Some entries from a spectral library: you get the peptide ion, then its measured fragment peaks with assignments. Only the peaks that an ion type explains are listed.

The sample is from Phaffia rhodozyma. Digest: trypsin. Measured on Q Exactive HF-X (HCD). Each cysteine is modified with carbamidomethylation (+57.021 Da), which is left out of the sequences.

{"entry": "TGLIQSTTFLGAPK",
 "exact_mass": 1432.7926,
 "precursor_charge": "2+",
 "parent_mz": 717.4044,
 "mz_values": [272.160, 921.504, 244.165, 1049.562, 159.076, 715.409, 372.224, 242.150, 1032.539, 227.139, 834.471, 357.249, 1162.645, 199.181, 485.308, 733.424, 385.244, 632.377, 315.202, 129.102, 1031.551, 516.281, 147.113, 226.154, 227.175, 131.082, 120.081],
 "intensity_values": [999, 449, 427, 398, 247, 240, 223, 169, 164, 154, 144, 128, 119, 115, 114, 105, 98, 76, 70, 57, 53, 50, 48, 45, 45, 45, 39],
 "label": ["b3", "y9", "y2", "y10", "b2", "y7-H2O", "y4", "internal IQ", "y10-NH3", "y2-NH3", "y8", "a4", "y11", "internal LI-CO", "y5", "y7", "b4", "y6", "y3", "y1-H2O", "y10-H2O", "y10-H2O^2+", "y1", "y2-H2O", "internal LI", "a2", "immonium F"]}
Estimated probability: 99%